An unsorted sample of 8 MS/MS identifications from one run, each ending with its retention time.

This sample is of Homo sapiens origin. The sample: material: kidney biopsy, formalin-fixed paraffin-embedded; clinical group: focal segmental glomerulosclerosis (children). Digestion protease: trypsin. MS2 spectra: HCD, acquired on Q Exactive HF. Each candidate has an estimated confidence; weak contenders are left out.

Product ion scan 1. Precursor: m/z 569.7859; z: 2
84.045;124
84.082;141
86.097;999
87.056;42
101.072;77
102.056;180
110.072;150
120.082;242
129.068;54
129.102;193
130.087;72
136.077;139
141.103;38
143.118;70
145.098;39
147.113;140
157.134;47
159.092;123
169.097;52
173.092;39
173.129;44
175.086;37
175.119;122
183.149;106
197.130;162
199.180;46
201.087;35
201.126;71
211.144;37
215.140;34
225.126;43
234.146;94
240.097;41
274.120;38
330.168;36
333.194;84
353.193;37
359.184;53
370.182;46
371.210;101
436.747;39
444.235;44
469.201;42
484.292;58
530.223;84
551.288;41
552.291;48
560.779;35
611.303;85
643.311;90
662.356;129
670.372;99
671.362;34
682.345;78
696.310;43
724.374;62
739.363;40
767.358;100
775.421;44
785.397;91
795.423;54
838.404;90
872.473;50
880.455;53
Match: (pyro)-QLEDWLHSK [confident, 99%]
Marked peaks:
m/z 147.11: y1
m/z 234.15: y2
m/z 371.21: y3
m/z 484.29: y4
m/z 670.37: y5
m/z 785.40: y6
m/z 225.13: b2
m/z 469.20: b4
m/z 129.10: y1-18
m/z 130.09: y1-17
m/z 353.19: y3-18
m/z 84.05: a1
m/z 197.13: a2
m/z 560.78: precursor-18^2
m/z 84.08: imm. K-17
m/z 86.10: imm. L/I
m/z 101.07: imm. Q
m/z 102.06: imm. E
m/z 110.07: imm. H
m/z 159.09: imm. W
tR = 39.6 min

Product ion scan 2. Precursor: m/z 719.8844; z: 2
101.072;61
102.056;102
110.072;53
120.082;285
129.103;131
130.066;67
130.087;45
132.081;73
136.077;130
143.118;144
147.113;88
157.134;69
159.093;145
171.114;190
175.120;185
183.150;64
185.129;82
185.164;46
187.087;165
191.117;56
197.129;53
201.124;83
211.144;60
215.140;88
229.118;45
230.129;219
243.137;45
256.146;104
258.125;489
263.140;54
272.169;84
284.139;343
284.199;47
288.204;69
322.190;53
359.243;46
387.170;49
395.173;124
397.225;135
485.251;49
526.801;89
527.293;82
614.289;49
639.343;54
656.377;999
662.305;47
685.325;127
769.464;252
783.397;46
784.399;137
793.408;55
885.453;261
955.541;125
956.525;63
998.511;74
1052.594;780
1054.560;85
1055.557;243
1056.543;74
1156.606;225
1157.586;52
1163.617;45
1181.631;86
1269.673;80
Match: AWEPWLPAEALR [confident, 99%]
Marked peaks:
m/z 175.12: y1
m/z 288.20: y2
m/z 359.24: y3
m/z 656.38: y6
m/z 769.46: y7
m/z 955.54: y8
m/z 1052.59: y9
m/z 526.80: y9^2
m/z 1181.63: y10
m/z 258.13: b2
m/z 387.17: b3
m/z 783.40: b6
m/z 639.34: y6-17
m/z 1163.62: y10-18
m/z 230.13: a2
m/z 157.13: internal AL-28
m/z 183.15: internal LP-28
m/z 185.13: internal AL
m/z 211.14: internal LP
m/z 256.15: internal PW-28
m/z 284.14: internal PW
m/z 397.23: internal PWL
m/z 102.06: imm. E
m/z 159.09: imm. W
Further peaks fit a co-eluting peptide: VALTGLTVAEYFR, 2+, precursor 720.41. Ions: b2 171.11, b3 284.20, y2 322.19, y3 485.25, y6 784.40, y7 885.45, y9 1055.56, y10 1156.61
tR = 59.4 min

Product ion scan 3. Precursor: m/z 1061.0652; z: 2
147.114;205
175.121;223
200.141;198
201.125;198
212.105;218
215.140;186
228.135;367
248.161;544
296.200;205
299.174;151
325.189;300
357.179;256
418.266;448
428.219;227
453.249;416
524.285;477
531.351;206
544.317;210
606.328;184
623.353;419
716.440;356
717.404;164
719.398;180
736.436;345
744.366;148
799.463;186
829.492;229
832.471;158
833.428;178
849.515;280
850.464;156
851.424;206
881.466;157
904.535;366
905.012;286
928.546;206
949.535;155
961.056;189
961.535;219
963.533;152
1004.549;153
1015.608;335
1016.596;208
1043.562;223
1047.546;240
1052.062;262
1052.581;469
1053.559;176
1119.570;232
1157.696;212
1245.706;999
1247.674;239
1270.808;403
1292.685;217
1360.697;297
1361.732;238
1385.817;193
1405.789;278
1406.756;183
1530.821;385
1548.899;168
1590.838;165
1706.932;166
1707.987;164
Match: NLEAYGLDPYSVAAILQQR [confident, 99%]
Marked peaks:
m/z 175.12: y1
m/z 544.32: y4
m/z 799.46: y7
m/z 1245.71: y11
m/z 623.35: y11^2
m/z 1360.70: y12
m/z 1530.82: y14
m/z 228.14: b2
m/z 357.18: b3
m/z 428.22: b4
m/z 744.37: b7-17
m/z 200.14: a2
m/z 1052.06: precursor-18^2
tR = 69.9 min

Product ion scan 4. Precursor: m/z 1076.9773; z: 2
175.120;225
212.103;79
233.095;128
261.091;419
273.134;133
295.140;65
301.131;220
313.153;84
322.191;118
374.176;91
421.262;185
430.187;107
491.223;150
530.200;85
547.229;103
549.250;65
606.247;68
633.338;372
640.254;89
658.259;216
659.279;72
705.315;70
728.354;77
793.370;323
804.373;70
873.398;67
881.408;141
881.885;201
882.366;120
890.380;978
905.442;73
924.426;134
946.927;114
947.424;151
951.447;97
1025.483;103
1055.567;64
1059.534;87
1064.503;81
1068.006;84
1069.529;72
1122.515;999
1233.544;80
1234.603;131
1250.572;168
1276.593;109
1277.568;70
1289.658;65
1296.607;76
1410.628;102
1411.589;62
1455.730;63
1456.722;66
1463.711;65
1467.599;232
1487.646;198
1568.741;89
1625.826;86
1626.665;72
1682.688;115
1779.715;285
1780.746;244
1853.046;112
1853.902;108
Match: MELPGGTGC(cam)QPTMC(cam)PDVFR [confident, 99%]
Marked peaks:
m/z 175.12: y1
m/z 322.19: y2
m/z 421.26: y3
m/z 633.34: y5
m/z 793.37: y6
m/z 1122.52: y9
m/z 1250.57: y10
m/z 1467.60: y12
m/z 1682.69: y15
m/z 890.38: y16^2
m/z 946.93: y17^2
m/z 261.09: b2
m/z 374.18: b3
m/z 1233.54: y10-17
m/z 881.89: y16-17^2
m/z 233.10: a2
m/z 212.10: internal PGG
m/z 313.15: internal PGGT
m/z 947.42: y17^2+i
tR = 43.1 min

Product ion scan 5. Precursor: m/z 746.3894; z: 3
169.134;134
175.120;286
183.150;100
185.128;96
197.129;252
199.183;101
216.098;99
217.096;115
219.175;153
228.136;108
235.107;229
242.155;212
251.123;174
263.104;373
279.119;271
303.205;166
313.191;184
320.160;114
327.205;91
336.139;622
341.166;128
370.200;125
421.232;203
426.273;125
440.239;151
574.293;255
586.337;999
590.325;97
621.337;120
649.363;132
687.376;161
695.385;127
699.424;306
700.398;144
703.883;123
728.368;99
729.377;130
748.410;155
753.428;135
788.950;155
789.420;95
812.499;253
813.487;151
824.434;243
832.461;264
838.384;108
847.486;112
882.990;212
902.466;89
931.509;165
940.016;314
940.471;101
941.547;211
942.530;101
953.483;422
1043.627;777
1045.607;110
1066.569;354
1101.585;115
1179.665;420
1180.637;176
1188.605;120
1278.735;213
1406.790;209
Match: AAVALLM(ox)DTFSC(cam)ELLPWGVK [confident, 99%]
Marked peaks:
m/z 303.21: y3
m/z 586.34: y5
m/z 699.42: y6
m/z 812.50: y7
m/z 941.55: y8
m/z 1101.59: y9
m/z 1188.61: y10
m/z 242.16: b3
m/z 313.19: b4
m/z 426.27: b5
m/z 902.47: b9
tR = 71.8 min

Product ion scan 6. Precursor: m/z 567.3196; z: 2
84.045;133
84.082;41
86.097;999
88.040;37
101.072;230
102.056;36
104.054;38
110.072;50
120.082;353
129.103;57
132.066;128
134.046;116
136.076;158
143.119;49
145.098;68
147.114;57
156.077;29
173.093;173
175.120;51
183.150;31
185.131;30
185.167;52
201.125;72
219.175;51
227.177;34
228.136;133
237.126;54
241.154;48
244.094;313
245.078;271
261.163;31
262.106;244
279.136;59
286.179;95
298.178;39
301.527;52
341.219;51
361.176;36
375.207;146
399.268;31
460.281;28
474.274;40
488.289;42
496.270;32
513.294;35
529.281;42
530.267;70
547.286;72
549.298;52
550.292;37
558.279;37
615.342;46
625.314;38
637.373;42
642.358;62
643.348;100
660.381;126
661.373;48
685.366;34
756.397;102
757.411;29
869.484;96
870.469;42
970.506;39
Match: TALINFLVQD [confident, 99%]
Marked peaks:
m/z 134.05: y1
m/z 262.11: y2
m/z 361.18: y3
m/z 173.09: b2
m/z 286.18: b3
m/z 399.27: b4
m/z 660.38: b6
m/z 244.09: y2-18
m/z 245.08: y2-17
m/z 642.36: b6-18
m/z 643.35: b6-17
m/z 145.10: a2
m/z 185.13: internal AL
m/z 227.18: internal LI
m/z 228.14: internal IN
m/z 261.16: internal FL
m/z 341.22: internal LIN
m/z 375.21: internal INF
m/z 474.27: internal NFLV
m/z 488.29: internal LINF
m/z 84.05: imm. Q-17
m/z 86.10: imm. L/I
m/z 88.04: imm. D
m/z 101.07: imm. Q
m/z 120.08: imm. F
tR = 68.1 min

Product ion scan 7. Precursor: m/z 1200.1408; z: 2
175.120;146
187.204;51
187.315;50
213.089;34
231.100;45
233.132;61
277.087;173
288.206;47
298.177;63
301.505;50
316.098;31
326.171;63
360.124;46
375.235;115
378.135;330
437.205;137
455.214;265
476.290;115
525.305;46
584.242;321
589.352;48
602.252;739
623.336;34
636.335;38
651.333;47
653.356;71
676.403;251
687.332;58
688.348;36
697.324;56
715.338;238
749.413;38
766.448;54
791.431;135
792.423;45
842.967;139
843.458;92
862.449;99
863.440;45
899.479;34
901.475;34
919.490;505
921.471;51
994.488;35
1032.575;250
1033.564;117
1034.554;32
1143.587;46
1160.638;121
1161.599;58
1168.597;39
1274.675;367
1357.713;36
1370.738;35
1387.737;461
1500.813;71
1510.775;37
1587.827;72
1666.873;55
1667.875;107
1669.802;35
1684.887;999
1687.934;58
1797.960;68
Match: (pyro)-QLTEM(ox)LPSILNQLGADSLTSLR [confident, 99%]
Marked peaks:
m/z 175.12: y1
m/z 288.21: y2
m/z 375.24: y3
m/z 476.29: y4
m/z 676.40: y6
m/z 791.43: y7
m/z 862.45: y8
m/z 919.49: y9
m/z 1032.58: y10
m/z 1160.64: y11
m/z 1274.68: y12
m/z 1387.74: y13
m/z 842.97: y16^2
m/z 326.17: b3
m/z 455.21: b4
m/z 602.25: b5
m/z 715.34: b6
m/z 901.48: y9-18
m/z 1143.59: y11-17
m/z 1370.74: y13-17
m/z 1667.88: y16-17
m/z 437.21: b4-18
m/z 584.24: b5-18
m/z 697.32: b6-18
m/z 994.49: b9-18
m/z 298.18: a3
m/z 213.09: internal TE-18
m/z 231.10: internal TE
m/z 277.09: internal EM(ox)
m/z 360.12: internal TEM(ox)-18
m/z 378.14: internal TEM(ox)
m/z 525.31: internal PSILN
tR = 74.0 min

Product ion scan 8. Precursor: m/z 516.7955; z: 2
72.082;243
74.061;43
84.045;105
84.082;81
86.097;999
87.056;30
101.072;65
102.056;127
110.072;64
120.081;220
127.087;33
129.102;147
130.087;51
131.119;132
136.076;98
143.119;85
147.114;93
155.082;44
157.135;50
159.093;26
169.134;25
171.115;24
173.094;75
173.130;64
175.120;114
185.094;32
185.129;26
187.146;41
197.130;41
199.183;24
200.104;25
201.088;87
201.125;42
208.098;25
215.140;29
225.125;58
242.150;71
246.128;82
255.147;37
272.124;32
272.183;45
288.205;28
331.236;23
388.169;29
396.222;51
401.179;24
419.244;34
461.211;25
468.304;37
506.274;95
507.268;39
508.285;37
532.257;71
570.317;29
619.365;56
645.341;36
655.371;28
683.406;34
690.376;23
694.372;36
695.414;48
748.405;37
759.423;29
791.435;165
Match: LQPSFEALK [probable, 95%]
Marked peaks:
m/z 147.11: y1
m/z 331.24: y3
m/z 694.37: y6
m/z 791.44: y7
m/z 396.22: y7^2
m/z 242.15: b2
m/z 129.10: y1-18
m/z 130.09: y1-17
m/z 225.13: b2-17
m/z 508.29: precursor-17^2
m/z 84.05: imm. E-18
m/z 84.08: imm. K-17
m/z 86.10: imm. L/I
m/z 101.07: imm. Q
m/z 102.06: imm. E
m/z 120.08: imm. F
Further peaks fit a co-eluting peptide: AEAEAQAEELSFPR, 3+, precursor 516.59. Ions: y1 175.12, b2 201.09, b3 272.12, y3 419.24, y4 506.27, y6 748.41
tR = 25.6 min